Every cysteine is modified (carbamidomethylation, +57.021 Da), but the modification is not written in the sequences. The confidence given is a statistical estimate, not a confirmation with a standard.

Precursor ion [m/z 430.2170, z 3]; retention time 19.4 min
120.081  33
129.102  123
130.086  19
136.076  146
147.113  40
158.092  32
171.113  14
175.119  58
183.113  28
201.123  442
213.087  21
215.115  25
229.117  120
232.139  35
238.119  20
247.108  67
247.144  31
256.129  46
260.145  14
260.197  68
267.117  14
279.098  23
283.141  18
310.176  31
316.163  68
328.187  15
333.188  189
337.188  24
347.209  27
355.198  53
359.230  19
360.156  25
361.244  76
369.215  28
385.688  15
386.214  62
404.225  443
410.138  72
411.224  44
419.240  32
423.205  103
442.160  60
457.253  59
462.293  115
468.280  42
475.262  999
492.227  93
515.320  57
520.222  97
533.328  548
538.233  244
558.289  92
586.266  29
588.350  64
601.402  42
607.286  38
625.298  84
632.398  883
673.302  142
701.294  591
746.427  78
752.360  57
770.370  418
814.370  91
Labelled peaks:
* 136.076 = immonium Y
* 158.092 = y1-NH3
* 175.119 = y1
* 215.115 = y2-NH3
* 232.139 = y2
* 260.145 = b2
* 279.098 = internal-YD
* 316.163 = y3-NH3
* 333.188 = y3
* 386.214 = y4-H2O
* 404.225 = y4
* 410.138 = internal-MYD
* 423.205 = b3
* 442.160 = internal-YDY
* 457.253 = y5-H2O
* 475.262 = y5
* 520.222 = b4-H2O
* 538.233 = b4
* 588.350 = y6
* 673.302 = a5
* 701.294 = b5
* 814.370 = b6
Sequences that fit: {"KMYDYLAATGR": "firm"}
Formula: C57H89N15O17S
Theoretical neutral mass: 1287.6282 Da
Share of listed intensity explained: 47%
Backbone bonds with an ion: 9 of 10
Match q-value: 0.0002
Precursor neutral mass: 1287.629 Da
Order taken from the database: K1-M2

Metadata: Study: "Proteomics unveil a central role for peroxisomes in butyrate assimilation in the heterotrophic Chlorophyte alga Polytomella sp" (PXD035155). The sample was obtained from Polytomella sp. SAG 198.80. Conditions of this sample: strain: SAG 198.80; material: cells; medium: HBP medium with butyrate (1 gC/L); time: exponential growth phase. Protein digestion was performed with trypsin. Acquisition was done on Q Exactive HF.